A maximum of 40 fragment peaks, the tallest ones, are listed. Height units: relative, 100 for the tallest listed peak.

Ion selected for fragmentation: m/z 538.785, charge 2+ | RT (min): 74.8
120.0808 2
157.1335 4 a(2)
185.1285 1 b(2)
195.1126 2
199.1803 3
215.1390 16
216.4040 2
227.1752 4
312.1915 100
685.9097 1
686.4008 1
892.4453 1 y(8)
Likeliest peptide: AIETALDCLK
Est. probability: 60%
Measured neutral mass: 1075.555 Da

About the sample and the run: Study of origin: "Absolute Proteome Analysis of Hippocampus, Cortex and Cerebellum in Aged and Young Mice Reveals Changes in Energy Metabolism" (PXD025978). Species of origin: Mus musculus. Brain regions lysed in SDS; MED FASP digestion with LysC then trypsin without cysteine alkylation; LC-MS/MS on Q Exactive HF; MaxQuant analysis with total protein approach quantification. Recorded for this sample: strain: C57BL/10J; extract: SDS lysate, MED FASP LysC and trypsin digest. Enzyme: trypsin. Instrument and fragmentation method: Q Exactive HF, HCD.